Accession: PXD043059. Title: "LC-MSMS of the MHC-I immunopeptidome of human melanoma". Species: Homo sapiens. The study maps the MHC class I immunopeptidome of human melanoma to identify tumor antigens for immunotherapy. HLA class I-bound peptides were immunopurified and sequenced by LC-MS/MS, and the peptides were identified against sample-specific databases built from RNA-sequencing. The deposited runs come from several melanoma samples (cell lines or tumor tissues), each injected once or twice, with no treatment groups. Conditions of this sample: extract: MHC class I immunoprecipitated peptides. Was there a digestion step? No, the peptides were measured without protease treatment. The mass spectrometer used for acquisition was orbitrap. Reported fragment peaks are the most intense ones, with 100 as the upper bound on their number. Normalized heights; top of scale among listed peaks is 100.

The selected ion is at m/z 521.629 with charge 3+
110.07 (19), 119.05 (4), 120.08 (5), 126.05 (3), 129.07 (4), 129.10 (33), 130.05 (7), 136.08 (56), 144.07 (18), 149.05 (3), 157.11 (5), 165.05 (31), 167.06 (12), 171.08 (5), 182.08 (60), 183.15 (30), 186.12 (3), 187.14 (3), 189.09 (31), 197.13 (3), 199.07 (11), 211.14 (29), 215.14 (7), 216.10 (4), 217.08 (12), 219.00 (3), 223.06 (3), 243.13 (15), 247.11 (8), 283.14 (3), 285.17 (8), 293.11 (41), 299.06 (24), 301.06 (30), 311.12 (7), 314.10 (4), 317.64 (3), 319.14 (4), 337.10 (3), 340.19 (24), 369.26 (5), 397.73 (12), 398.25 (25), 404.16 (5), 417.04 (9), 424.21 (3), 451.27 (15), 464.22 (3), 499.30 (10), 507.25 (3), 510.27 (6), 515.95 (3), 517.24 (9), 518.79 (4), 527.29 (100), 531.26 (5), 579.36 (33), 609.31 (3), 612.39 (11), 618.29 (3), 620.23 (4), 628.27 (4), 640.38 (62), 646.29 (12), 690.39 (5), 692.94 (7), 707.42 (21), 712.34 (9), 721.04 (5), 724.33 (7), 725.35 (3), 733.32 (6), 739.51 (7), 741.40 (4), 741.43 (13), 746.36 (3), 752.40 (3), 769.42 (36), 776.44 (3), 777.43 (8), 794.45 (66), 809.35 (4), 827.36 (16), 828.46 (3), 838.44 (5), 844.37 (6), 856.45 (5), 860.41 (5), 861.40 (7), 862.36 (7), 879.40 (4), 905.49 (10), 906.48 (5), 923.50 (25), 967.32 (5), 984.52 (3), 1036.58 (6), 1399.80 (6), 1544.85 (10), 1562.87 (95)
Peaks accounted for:
  527.29 b4
  1562.87 parent
  794.45 y6
  640.38 b5
  182.08 y1
  136.08 imm(Y)
  769.42 b6
  579.36 y4
  189.09 internal ES-CO
  398.25 b3
  923.50 y7
  707.42 y5
  451.27 y3
  243.13 internal LE
  741.43 a6
  217.08 internal ES
  397.73 y6^2+
  199.07 internal ES-H2O
  612.39 a5
  905.49 y7-H2O
  499.30 a4
  285.17 b2
  777.43 y6-NH3
  215.14 internal LE-CO
  1036.58 y8
  510.27 b4-NH3
  690.39 y5-NH3
  856.45 b7
  838.44 b7-H2O
  906.48 y7-NH3
  216.10 internal SQ
  518.79 y8^2+
  776.44 y6-H2O
  752.40 b6-NH3
  984.52 b8
  515.95 parent-NH3^3+
  828.46 a7
Proposed sequence: RQLELESQKRLY
Match confidence: 0.99
Modifications: none; Elemental formula: C68H115N21O21; Monoisotopic mass: 1561.8576 Da; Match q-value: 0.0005; Protein's organism: Homo sapiens; Measured neutral mass: 1561.865 Da